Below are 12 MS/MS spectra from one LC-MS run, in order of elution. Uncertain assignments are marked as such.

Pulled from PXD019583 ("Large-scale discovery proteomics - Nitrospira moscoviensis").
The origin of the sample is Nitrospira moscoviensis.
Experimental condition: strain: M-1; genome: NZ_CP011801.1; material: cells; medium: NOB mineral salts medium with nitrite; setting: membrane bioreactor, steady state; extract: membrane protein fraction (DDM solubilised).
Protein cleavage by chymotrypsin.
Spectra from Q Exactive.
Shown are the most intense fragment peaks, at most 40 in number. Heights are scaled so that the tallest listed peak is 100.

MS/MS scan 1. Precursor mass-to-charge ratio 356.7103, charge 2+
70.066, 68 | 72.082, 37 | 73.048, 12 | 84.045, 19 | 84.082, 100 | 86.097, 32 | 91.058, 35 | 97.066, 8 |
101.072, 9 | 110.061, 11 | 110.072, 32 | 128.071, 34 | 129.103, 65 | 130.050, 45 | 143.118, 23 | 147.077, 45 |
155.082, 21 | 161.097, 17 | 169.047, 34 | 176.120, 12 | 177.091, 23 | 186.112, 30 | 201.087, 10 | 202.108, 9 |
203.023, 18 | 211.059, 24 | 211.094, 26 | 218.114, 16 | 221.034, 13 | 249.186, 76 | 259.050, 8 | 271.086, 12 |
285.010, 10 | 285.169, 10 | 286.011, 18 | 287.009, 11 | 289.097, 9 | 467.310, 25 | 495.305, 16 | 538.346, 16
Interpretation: RAGPIAQ (70%); or APRGLAQ (20%)
Different peptides fit this precursor.
What each peak is for the leading candidate:
70.066  P immonium
84.045  Q-NH3 immonium
86.097  L/I immonium
101.072  Q immonium
130.050  y1-NH3
147.077  y1
201.087  y2-NH3
218.114  y2
285.169  b3
467.310  a5
495.305  b5

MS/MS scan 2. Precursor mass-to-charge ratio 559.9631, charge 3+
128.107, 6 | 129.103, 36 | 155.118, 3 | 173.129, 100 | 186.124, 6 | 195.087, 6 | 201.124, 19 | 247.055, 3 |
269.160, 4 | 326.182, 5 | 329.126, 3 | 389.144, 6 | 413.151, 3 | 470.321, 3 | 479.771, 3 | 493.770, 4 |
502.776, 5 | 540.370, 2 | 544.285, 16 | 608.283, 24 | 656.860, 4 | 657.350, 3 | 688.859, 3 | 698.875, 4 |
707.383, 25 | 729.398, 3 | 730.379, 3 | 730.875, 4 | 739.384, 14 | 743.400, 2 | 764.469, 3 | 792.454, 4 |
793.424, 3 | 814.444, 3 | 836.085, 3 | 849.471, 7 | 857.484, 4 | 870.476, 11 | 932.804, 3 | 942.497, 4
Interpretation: TVTVREQAGKGAARSM(+15.99) (90%)
Calculated mass: 1676.8628 Da
Mass error: +2.8 ppm
What each peak is:
173.129  a2
186.124  GK internal
201.124  b2
544.285  y6-CH4SO
608.283  y6
656.860  y13-CH4SO(2+)
688.859  y13(2+)
707.383  y14-CH4SO(2+)
729.398  y8-CH4SO
730.379  y14-H2O(2+)
730.875  y14-NH3(2+)
739.384  y14(2+)
814.444  b7
942.497  b9

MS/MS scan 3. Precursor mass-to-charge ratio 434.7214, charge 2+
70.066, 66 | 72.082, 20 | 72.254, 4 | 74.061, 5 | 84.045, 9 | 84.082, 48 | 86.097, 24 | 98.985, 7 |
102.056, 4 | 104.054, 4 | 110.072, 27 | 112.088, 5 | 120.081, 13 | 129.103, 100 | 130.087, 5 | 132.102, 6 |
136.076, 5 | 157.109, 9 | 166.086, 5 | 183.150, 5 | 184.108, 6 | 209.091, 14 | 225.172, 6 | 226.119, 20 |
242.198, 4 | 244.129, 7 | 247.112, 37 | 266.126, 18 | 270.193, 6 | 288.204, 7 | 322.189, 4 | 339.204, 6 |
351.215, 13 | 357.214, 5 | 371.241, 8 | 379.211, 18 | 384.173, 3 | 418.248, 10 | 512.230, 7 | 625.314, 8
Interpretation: DKLGAHPM (95%)
Calculated mass: 867.4273 Da
Mass error: +1.1 ppm
What each peak is:
70.066  P immonium
84.082  K-NH3 immonium
86.097  L/I immonium
104.054  M immonium
110.072  H immonium
226.119  b2-H2O
244.129  b2
247.112  y2
266.126  GAH internal
339.204  b3-H2O
357.214  b3
379.211  LGAH internal
384.173  y3
512.230  y5
625.314  y6

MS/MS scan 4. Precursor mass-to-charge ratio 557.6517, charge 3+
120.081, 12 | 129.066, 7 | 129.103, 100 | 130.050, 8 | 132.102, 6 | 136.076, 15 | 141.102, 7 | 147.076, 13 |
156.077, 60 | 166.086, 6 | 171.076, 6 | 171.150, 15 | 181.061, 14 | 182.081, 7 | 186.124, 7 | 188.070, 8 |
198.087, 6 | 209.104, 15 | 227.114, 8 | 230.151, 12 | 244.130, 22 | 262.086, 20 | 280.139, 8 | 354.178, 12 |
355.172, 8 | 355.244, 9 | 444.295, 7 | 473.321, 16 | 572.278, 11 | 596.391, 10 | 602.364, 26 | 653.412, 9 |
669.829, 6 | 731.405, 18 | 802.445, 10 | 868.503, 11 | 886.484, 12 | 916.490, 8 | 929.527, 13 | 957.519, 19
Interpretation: VVRLQGTNAEEGRKL selected as M+1 (99%)
Calculated mass: 1668.9271 Da
What each peak is:
132.102  y1
171.150  a2
355.244  b3
473.321  y4
596.391  b5
602.364  y5
653.412  b6
731.405  y6
802.445  y7
868.503  b8
916.490  y8

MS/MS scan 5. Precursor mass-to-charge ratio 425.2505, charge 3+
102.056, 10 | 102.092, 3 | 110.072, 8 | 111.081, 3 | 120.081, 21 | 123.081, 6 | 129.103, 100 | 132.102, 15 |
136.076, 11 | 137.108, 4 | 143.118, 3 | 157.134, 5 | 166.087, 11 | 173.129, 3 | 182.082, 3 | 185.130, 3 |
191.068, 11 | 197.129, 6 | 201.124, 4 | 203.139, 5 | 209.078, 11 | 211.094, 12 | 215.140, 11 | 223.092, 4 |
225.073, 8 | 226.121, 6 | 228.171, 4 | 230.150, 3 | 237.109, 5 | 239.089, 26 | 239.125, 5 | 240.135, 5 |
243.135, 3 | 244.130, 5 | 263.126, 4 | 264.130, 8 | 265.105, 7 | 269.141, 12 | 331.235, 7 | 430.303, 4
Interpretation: TKELEDKVKAL (90%)
Calculated mass: 1272.7289 Da
Mass error: +0.6 ppm
What each peak is:
102.056  E immonium
132.102  y1
185.130  y2-H2O
203.139  y2
230.150  b2
331.235  y3
430.303  y4

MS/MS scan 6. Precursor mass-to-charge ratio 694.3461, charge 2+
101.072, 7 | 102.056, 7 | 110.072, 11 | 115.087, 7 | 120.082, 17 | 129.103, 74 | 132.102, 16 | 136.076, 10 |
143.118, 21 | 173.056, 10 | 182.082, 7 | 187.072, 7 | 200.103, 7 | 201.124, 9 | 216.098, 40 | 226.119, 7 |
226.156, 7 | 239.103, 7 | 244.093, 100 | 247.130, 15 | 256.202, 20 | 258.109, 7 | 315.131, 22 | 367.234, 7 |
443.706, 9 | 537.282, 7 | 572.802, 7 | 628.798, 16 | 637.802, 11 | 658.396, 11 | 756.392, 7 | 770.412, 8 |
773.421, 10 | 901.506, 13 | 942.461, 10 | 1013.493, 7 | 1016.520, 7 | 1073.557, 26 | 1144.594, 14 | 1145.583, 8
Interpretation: (+27.99)-SGAAGDKDRLAADL (90%)
Calculated mass: 1386.6739 Da
Mass error: +2.7 ppm
What each peak is:
132.102  y1
173.056  b2
187.072  AD internal
200.103  GAA internal
216.098  a3
244.093  b3
247.130  y2
258.109  AAD internal
315.131  b4
443.706  b9(2+)
537.282  y10(2+)
572.802  y11(2+)
628.798  b13(2+)
658.396  y6
756.392  y7-NH3
773.421  y7
901.506  y8
1016.520  y9
1073.557  y10
1144.594  y11

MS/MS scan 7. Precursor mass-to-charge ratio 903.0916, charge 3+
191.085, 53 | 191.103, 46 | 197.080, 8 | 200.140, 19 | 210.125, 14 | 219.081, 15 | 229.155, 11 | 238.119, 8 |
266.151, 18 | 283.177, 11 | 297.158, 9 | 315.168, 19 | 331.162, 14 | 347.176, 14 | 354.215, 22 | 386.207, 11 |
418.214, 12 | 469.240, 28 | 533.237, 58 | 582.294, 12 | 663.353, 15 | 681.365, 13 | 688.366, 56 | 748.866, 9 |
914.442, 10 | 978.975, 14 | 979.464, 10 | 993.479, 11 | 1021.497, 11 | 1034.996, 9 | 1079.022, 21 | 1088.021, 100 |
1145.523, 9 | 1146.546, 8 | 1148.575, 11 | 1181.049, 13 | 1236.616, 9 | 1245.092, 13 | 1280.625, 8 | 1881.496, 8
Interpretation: M(+15.99)AKADPGAAGRQMEEIRAEQMASATA (90%)
Calculated mass: 2706.2524 Da
Mass error: +0.2 ppm
What each peak is:
191.085  a2
191.103  y2
200.140  AK internal
219.081  b2
283.177  b3-CH4SO
297.158  PGAA internal
315.168  KAD internal
331.162  y4-H2O
347.176  b3
354.215  b4-CH4SO
386.207  AKAD internal
418.214  b4
469.240  b5-CH4SO
533.237  b5
1079.022  b20(2+)
1088.021  y21(2+)
1145.523  y22(2+)
1148.575  y11
1181.049  y23(2+)
1245.092  y24(2+)
1280.625  y25(2+)

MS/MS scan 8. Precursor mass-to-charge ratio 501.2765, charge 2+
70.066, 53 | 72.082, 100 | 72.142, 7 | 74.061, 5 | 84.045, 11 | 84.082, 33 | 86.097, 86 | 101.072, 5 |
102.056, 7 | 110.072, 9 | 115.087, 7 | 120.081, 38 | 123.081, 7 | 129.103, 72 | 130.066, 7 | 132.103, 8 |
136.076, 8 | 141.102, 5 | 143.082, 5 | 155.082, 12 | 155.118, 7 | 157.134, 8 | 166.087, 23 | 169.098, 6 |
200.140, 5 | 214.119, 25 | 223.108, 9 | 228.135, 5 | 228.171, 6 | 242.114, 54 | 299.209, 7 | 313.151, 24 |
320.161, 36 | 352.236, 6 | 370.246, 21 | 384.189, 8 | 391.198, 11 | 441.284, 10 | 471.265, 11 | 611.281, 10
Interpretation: (+27.99)-NVAAVKAPGF (90%)
Calculated mass: 1000.5342 Da
Mass error: +4.3 ppm
What each peak is:
70.066  P immonium
72.082  V immonium
84.082  K-NH3 immonium
115.087  AA-CO internal
120.081  F immonium
141.102  AP-CO internal
143.082  AA internal
155.082  PG internal
166.087  y1
169.098  AP internal
200.140  KA internal
214.119  a2
223.108  y2
228.171  VK internal
242.114  b2
299.209  AVK internal
313.151  b3
320.161  y3
370.246  AAVK internal
384.189  b4
391.198  y4

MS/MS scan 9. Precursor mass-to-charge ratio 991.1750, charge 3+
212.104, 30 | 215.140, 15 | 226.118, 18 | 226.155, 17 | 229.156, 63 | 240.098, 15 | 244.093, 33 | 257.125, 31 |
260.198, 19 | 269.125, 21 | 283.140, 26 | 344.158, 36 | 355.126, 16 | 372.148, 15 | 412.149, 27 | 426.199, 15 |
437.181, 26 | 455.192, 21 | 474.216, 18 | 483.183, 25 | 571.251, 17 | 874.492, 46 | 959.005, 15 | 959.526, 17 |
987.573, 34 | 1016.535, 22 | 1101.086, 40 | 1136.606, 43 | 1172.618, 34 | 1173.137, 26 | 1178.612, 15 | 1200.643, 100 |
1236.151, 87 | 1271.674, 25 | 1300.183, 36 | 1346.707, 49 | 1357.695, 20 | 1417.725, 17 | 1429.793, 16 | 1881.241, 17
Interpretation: ANADGAAGAAGINPRFVAPAGAMLRPNVSAY selected as M+1 (90%)
Calculated mass: 2969.4930 Da
What each peak is:
212.104  NP internal
226.118  PAG internal
240.098  b3-NH3
244.093  ADG internal
257.125  b3
344.158  a4
355.126  b4-NH3
372.148  b4
412.149  b5-NH3
483.183  b6-NH3
571.251  b7
959.005  y18(2+)
1101.086  y21(2+)
1136.606  y22(2+)
1178.612  y11
1200.643  y24(2+)
1236.151  y25(2+)
1271.674  y26(2+)
1300.183  y27(2+)
1346.707  y13
1357.695  y28(2+)
1417.725  y14

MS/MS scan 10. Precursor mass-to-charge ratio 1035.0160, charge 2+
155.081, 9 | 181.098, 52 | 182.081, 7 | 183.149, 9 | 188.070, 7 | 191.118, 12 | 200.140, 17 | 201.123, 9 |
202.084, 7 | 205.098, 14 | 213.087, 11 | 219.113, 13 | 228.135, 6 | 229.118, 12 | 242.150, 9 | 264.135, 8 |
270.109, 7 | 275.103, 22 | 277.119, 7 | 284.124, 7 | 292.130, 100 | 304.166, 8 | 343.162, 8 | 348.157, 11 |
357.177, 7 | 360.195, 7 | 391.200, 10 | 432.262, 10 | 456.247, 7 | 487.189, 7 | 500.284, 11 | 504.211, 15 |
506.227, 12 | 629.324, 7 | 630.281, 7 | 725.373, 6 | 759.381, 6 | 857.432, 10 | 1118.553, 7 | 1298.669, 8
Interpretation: YQVDLQM(+15.99)IDLESNAKVW selected as M+1 (90%)
Calculated mass: 2066.9983 Da
What each peak is:
205.098  y1
264.135  a2
275.103  b2-NH3
292.130  b2
304.166  y2
343.162  QVD internal
357.177  DLQ internal
391.200  b3
432.262  y3
456.247  QVDL internal
504.211  DLQM(+15.99) internal
506.227  b4

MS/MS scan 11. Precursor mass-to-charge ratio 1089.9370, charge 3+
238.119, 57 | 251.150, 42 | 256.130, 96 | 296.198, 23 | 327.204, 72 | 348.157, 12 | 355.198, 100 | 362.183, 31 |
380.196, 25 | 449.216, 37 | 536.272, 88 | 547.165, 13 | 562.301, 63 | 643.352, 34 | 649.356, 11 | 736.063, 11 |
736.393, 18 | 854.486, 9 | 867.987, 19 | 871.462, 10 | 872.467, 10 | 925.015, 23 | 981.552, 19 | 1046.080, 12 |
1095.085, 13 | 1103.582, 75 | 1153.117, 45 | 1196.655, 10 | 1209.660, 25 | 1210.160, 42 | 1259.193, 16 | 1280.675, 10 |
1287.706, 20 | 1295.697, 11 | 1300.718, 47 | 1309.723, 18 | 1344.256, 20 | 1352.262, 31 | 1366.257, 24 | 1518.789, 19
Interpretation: GVSRKDVELLPRGNNVNLEDVLVTIPSAVY selected as M+1 (90%)
Calculated mass: 3265.7670 Da
What each peak is:
238.119  PSA-H2O internal
256.130  PSA internal
327.204  VNL internal
355.198  PSAV internal
536.272  y5
643.352  b6
649.356  y6
867.987  b16(2+)
871.462  b8
872.467  b8 13C
925.015  b17(2+)
981.552  b18(2+)
1046.080  b19(2+)
1103.582  b20(2+)
1153.117  b21(2+)
1209.660  b22(2+)
1210.160  b22(2+) 13C
1259.193  b23(2+)
1300.718  b24-H2O(2+)
1309.723  b24(2+)
1366.257  b25(2+)

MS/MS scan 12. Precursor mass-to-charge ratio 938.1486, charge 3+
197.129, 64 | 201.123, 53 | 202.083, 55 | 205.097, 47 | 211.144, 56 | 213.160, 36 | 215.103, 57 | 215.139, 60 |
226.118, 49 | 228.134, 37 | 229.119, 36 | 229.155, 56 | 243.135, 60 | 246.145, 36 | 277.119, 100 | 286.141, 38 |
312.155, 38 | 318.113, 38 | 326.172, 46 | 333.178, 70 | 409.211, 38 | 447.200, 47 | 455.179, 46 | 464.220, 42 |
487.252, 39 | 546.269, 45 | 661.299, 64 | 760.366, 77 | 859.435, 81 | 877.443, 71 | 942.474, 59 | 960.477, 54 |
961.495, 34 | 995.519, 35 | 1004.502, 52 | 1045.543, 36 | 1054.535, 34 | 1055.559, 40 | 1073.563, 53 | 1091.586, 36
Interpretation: EPTHVDVVTLKDGSVIMGEVIEMSGGL (60%)
What each peak is:
202.083  SGG internal
228.134  y3-H2O
246.145  y3
286.141  GEV internal
318.113  MGE internal
333.178  y4
447.200  b4-H2O
464.220  y5
546.269  b5-H2O
661.299  b6-H2O
760.366  b7-H2O
859.435  b8-H2O
877.443  b8
960.477  b9-H2O
995.519  b19-H2O(2+)
1004.502  b19(2+)
1045.543  b20-NH3(2+)
1073.563  b10-H2O
1091.586  b10